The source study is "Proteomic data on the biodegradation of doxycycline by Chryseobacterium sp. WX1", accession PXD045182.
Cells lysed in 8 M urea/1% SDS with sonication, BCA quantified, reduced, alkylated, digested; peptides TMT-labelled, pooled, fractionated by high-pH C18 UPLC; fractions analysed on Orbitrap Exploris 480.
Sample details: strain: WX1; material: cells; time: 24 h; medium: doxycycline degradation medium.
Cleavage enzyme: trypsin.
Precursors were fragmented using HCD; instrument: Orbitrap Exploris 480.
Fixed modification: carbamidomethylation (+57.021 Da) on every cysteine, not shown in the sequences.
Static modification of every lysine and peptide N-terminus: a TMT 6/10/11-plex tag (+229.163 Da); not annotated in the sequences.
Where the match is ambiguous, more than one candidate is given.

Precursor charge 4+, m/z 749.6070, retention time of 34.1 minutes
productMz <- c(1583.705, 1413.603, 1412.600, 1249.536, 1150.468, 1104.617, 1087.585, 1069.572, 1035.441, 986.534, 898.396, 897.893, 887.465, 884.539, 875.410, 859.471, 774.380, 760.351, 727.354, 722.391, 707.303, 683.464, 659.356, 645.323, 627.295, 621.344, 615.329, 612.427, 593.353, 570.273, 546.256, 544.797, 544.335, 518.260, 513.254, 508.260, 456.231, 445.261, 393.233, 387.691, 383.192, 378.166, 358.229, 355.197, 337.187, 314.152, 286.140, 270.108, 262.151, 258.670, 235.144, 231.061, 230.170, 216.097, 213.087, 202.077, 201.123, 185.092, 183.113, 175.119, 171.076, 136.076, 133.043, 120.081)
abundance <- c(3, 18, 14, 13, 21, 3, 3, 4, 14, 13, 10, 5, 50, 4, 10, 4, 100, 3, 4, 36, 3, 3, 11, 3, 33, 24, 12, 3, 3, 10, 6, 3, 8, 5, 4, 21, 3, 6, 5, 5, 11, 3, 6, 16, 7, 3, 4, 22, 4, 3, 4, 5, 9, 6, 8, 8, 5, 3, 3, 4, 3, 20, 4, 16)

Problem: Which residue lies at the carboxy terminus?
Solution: That is arginine (R).

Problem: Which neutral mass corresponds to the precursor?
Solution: 2994.399 Da = 4 × (m/z − 1.00728).

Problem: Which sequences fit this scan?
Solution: QSVDDLVTNPDGIYVDCTFGGGGHSR
Probability: 99%

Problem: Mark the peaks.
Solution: {"Imm-F": 120.081, "Imm-C(cam)": 133.043, "Imm-Y": 136.076, "y1": 175.119, "int VT-H2O": 183.113, "int PD-CO": 185.092, "int VT": 201.123, "int PD": 213.087, "int TN": 216.097, "cleaved tag": 230.170, "int DD": 231.061, "y2": 262.151, "int PDG": 270.108, "int DGI": 286.140, "y7++": 314.152, "b1": 358.229, "int YVD": 378.166, "int PDGI": 383.192, "b2": 445.261, "y4": 456.231, "y5": 513.254, "int PDGIY": 546.256, "y6": 570.273, "y7": 627.295, "int PDGIYV": 645.323, "b4": 659.356, "b5": 774.380, "a6": 859.471, "y9": 875.410, "b6": 887.465, "y17++": 897.893, "y17++ 13C": 898.396, "b7": 986.534, "y10": 1035.441, "b8-H2O": 1069.572, "b8": 1087.585, "y11": 1150.468, "y12": 1249.536, "y13": 1412.600, "y13 13C": 1413.603}

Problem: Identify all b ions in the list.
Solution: b1, b2, b4, b5, b6, b7 and b8.

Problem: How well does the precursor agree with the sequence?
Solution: m/z (calc) = 749.6068; error = +0.3 ppm.